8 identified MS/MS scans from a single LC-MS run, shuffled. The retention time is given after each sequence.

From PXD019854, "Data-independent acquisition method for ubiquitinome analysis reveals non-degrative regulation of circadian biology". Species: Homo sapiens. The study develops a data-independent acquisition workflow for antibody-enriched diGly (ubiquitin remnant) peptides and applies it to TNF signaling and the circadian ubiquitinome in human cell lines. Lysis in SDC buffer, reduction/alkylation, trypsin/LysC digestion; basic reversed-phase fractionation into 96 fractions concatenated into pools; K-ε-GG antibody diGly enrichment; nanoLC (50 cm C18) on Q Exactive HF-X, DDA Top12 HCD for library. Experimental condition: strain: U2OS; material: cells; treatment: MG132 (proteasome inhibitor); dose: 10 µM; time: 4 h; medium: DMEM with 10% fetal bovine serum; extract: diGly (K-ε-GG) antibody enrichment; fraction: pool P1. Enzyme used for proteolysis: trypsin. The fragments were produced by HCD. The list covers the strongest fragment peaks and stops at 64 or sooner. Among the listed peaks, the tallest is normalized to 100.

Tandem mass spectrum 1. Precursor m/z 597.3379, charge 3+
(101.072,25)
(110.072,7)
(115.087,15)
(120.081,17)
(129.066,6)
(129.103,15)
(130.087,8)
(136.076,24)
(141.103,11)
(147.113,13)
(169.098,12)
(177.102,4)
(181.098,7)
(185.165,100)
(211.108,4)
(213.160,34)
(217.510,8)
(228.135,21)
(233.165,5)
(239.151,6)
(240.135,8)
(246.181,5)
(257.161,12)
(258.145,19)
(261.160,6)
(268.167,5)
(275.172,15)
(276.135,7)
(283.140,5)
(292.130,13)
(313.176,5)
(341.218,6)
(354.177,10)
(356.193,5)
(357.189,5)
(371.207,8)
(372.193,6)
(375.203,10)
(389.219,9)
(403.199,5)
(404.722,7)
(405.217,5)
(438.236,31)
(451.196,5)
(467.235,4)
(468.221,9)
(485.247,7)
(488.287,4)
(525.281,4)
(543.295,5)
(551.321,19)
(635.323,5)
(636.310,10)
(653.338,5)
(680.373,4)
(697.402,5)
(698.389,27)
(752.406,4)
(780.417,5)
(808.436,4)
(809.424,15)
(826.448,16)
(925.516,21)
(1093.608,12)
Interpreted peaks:
147.113,y1 +K
275.172,y2 +Q
438.236,y3 +Y
551.321,y4 +L
698.389,y5 +F
826.448,y6 +Q
925.516,y7 +V
1093.608,y9 +PA
213.160,b2 +LV
341.218,b3 +Q
697.402,b5 +K[+114.0429]N
129.103,y1-18
130.087,y1-17
257.161,y2-18
258.145,y2-17
211.108,y3-17^2+
809.424,y6-17
405.217,y6-17^2+
680.373,b5-17
389.219,b6-17^2+
185.165,a2
141.103,PA-28 internal
169.098,PA internal
228.135,VQ internal
233.165,FL-28 internal
261.160,FL internal
268.167,PAV internal
276.135,QF internal
283.140,NPA internal
292.130,YQ internal
357.189,K[+114.0429]N internal
371.207,QK[+114.0429] internal
375.203,VQF internal
485.247,QK[+114.0429]N internal
488.287,VQFL internal
525.281,K[+114.0429]NPA internal
543.295,PAVQF internal
101.072,imm(Q)
120.081,imm(F)
136.076,imm(Y)
Leading candidate: LVQK[+114.0429]NPAVQFLYQK [99%]
Eluted at 68.7 min

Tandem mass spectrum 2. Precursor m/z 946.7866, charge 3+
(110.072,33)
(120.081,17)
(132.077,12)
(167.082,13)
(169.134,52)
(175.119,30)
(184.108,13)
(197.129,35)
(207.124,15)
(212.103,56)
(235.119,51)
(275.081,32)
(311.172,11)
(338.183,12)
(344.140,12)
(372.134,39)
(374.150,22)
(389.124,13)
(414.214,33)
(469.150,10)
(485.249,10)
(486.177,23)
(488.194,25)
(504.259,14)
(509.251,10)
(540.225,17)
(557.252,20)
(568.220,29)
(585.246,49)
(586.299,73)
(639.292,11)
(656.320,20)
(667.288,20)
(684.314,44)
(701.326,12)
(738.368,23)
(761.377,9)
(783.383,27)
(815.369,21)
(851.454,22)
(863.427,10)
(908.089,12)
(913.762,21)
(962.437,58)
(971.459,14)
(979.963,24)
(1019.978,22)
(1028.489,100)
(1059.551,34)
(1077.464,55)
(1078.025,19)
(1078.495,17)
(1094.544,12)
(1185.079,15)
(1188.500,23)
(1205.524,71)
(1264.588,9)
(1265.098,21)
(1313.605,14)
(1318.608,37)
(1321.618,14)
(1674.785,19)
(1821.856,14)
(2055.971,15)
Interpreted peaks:
175.119,y1 +R
338.183,y2 +Y
485.249,y3 +F
586.299,y4 +T
701.326,y5 +D
815.369,y6 +N
962.437,y7 +F
1077.464,y8 +D
1205.524,y9 +Q
1318.608,y10 +I
1674.785,y12 +NK[+114.0429]
1821.856,y13 +F
979.963,y14^2+ +H
2055.971,y15 +P
1028.489,y15^2+
1078.025,y16^2+ +V
1264.588,y19^2+ +C[+57.0215]NV
1321.618,y20^2+ +N
913.762,y21^3+ +P
197.129,b2 +VP
311.172,b3 +N
585.246,b5 +C[+57.0215]N
684.314,b6 +V
783.383,b7 +V
509.251,b9^2+ +PH
1188.500,y9-17
1019.978,y15-17^2+
568.220,b5-17
667.288,b6-17
169.134,a2
557.252,a5
656.320,a6
184.108,PN-28 internal
207.124,PH-28 internal
212.103,PN internal
235.119,PH internal
275.081,NC[+57.0215] internal
372.134,PNC[+57.0215] internal
374.150,C[+57.0215]NV internal
389.124,NC[+57.0215]N internal
486.177,PNC[+57.0215]N internal
488.194,NC[+57.0215]NV internal
504.259,FNK[+114.0429] internal
738.368,PHFNK[+114.0429] internal
851.454,PHFNK[+114.0429]I internal
110.072,imm(H)
120.081,imm(F)
1265.098,y19^2+ 13C
Leading candidate: VPNC[+57.0215]NVVPHFNK[+114.0429]IQDFNDTFYR [99%]
Eluted at 75.0 min

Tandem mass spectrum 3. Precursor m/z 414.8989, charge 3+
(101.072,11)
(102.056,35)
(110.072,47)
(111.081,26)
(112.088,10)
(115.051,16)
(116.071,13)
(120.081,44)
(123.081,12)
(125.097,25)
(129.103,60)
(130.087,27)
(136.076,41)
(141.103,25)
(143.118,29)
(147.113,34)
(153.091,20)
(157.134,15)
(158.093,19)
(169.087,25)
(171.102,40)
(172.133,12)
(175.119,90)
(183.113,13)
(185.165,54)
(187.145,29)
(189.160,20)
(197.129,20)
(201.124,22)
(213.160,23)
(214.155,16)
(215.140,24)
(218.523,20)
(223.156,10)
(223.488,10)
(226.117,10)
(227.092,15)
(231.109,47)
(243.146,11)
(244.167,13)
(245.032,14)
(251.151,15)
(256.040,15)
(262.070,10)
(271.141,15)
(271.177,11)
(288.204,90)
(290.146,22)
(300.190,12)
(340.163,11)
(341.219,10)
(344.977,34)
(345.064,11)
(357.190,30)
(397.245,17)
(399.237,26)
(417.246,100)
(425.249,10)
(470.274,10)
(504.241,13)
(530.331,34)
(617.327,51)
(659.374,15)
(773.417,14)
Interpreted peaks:
175.119,y1 +R
288.204,y2 +L
417.246,y3 +E
530.331,y4 +L
659.374,y5 +E
773.417,y6 +N
357.190,b2 +NK[+114.0429]
470.274,b3 +I
158.093,y1-17
271.177,y2-17
399.237,y3-18
340.163,b2-17
102.056,imm(E)
112.088,imm(R-17)
Leading candidate: NK[+114.0429]INELELR [99%]
Eluted at 43.4 min

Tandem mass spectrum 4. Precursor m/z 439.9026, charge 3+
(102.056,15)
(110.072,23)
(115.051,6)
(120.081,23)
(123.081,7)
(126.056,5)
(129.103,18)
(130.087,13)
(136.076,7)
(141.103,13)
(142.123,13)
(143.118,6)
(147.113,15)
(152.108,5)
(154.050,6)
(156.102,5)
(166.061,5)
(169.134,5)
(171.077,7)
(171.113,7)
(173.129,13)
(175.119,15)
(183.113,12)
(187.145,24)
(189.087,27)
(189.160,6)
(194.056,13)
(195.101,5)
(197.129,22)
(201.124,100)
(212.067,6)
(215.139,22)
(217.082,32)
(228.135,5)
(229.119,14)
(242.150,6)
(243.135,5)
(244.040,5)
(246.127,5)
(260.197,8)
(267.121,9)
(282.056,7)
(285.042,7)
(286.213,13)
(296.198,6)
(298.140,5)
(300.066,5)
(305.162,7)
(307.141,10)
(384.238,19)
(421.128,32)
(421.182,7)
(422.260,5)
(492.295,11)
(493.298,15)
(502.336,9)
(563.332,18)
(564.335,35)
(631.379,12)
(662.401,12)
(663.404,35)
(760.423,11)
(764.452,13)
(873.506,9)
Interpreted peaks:
147.113,y1 +K
260.197,y2 +L
502.336,y3 +K[+114.0429]
631.379,y4 +E
760.423,y5 +E
873.506,y6 +L
229.119,b2 +DL
129.103,y1-18
130.087,y1-17
298.140,b3-18
201.124,a2
102.056,imm(E)
Leading candidate: DLSELEEK[+114.0429]LK [99%]
Eluted at 69.5 min

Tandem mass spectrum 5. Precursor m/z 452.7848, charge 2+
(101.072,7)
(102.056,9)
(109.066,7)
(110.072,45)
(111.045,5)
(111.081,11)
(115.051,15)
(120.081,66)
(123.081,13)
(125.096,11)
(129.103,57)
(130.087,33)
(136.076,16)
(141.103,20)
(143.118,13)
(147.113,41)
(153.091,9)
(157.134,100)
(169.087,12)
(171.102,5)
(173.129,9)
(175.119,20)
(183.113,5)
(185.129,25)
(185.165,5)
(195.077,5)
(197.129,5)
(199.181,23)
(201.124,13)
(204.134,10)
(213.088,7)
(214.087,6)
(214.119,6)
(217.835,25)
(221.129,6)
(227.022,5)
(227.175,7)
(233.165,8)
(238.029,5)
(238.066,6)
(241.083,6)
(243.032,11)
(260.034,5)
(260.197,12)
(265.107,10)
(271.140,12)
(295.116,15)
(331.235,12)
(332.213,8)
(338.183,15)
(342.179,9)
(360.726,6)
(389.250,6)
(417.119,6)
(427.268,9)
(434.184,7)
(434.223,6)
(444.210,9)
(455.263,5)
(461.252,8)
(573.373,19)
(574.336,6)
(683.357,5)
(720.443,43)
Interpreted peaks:
147.113,y1 +K
260.197,y2 +L
331.235,y3 +A
573.373,y4 +K[+114.0429]
720.443,y5 +F
360.726,y5^2+
185.129,b2 +AL
574.336,b4 +FK[+114.0429]
129.103,y1-18
130.087,y1-17
157.134,a2
427.268,K[+114.0429]AL internal
461.252,FK[+114.0429]A internal
120.081,imm(F)
Leading candidate: ALFK[+114.0429]ALK [99%]
Eluted at 43.4 min

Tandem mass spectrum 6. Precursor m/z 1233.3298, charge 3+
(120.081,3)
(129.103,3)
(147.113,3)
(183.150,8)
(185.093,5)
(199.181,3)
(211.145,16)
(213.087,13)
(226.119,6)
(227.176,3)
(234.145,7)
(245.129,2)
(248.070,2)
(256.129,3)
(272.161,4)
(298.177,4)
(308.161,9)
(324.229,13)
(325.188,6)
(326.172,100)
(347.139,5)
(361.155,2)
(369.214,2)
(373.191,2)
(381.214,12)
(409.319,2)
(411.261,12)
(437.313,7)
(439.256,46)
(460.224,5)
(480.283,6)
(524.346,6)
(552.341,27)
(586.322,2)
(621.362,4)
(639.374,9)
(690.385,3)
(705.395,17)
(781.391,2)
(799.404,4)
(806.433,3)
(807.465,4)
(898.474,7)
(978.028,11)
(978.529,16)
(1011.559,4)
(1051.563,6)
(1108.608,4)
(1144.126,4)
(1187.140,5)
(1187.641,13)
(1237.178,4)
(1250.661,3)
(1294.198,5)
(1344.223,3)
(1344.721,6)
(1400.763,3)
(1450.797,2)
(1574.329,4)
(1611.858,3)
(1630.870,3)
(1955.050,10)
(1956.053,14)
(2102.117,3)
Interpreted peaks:
147.113,y1 +K
234.145,y2 +S
381.214,y3 +F
480.283,y4 +V
705.395,y6 +PQ
1611.858,y13
806.433,y13^2+
1955.050,y16 +PFV
978.028,y16^2+
2102.117,y17 +F
1051.563,y17^2+
1187.140,y20^2+ +SAL
1344.223,y23^2+ +TNV
1400.763,y24^2+ +L
213.087,b2 +DP
326.172,b3 +L
439.256,b4 +I
552.341,b5 +L
639.374,b6 +S
799.404,b7 +C[+57.0215]
898.474,b8 +V
1011.559,b9 +L
129.103,y1-18
308.161,b3-18
621.362,b6-18
781.391,b7-18
1294.198,b23-17^2+
185.093,a2
298.177,a3
411.261,a4
524.346,a5
183.150,PL-28 internal
199.181,LI-28 internal
211.145,PL internal
226.119,PQ internal
227.176,LI internal
245.129,FP internal
248.070,SC[+57.0215] internal
272.161,SAL internal
324.229,PLI internal
325.188,PQV internal
347.139,SC[+57.0215]V internal
361.155,LSC[+57.0215] internal
373.191,C[+57.0215]VL internal
437.313,PLIL internal
460.224,LSC[+57.0215]V internal
120.081,imm(F)
978.529,y16^2+ 13C
1187.641,y20^2+ 13C
1344.721,y23^2+ 13C
1956.053,y16 13C
Leading candidate: DPLILSC[+57.0215]VLTNVSALFPFVTYRPEFLPQVFSK [99%]
Eluted at 112.3 min

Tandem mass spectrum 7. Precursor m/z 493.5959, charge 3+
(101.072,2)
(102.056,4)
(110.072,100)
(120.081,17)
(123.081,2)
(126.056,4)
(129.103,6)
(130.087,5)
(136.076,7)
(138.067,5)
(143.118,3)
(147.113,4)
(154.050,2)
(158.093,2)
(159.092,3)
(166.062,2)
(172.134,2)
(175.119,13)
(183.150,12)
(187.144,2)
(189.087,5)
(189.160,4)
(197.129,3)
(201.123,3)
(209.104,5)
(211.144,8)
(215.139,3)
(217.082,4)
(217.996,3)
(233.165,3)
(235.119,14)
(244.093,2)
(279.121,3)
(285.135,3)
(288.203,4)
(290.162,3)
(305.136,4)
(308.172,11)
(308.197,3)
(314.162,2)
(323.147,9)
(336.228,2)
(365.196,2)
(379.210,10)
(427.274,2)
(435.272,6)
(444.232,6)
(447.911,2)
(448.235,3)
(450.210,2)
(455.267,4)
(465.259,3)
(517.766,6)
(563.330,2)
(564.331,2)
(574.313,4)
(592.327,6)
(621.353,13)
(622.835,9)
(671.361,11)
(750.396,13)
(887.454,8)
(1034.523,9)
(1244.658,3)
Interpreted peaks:
175.119,y1 +R
288.203,y2 +L
435.272,y3 +F
621.353,y4 +W
750.396,y5 +E
887.454,y6 +H
444.232,y6^2+
1034.523,y7 +F
517.766,y7^2+
574.313,y8^2+ +I
1244.658,y9 +P
622.835,y9^2+
671.361,y10^2+ +P
447.911,y10^3+
235.119,b2 +HP
592.327,b5 +PIF
365.196,b6^2+ +H
158.093,y1-17
314.162,b3-18
564.331,a5
183.150,PI-28 internal
211.144,PI internal
285.135,FH internal
308.197,PPI internal
455.267,PPIF internal
102.056,imm(E)
110.072,imm(H)
120.081,imm(F)
159.092,imm(W)
Leading candidate: HPPIFHEWFLR [99%]
Eluted at 75.6 min

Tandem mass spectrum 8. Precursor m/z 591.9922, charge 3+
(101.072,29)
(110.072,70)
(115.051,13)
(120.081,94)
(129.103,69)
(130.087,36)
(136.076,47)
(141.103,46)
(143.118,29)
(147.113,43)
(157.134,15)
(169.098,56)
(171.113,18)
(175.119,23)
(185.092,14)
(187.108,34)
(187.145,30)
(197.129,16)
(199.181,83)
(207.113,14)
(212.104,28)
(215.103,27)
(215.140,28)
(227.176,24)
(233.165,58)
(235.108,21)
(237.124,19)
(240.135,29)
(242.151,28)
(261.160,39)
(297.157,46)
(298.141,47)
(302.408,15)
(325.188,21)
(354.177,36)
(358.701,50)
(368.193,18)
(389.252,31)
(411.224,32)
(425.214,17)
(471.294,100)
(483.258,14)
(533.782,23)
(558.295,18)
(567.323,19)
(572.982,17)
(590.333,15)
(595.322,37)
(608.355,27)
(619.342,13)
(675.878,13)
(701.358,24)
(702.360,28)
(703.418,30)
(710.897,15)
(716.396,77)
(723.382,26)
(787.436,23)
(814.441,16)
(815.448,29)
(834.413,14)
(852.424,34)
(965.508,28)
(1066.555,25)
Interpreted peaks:
147.113,y1 +K
471.294,y4 +PNI
608.355,y5 +H
723.382,y6 +D
852.424,y7 +E
965.508,y8 +L
483.258,y8^2+
1066.555,y9 +T
533.782,y9^2+
710.897,y13^2+
354.177,b2 +[-17.0265]-QK[+114.0429]
425.214,b3 +A
595.322,b5 +GL
129.103,y1-18
130.087,y1-17
834.413,y7-18
567.323,a5
242.151,AGL internal
325.188,PNI internal
101.072,imm(Q)
110.072,imm(H)
Leading candidate: [-17.0265]-QK[+114.0429]AGLLTLEDHPNIK [90%]
Eluted at 68.9 min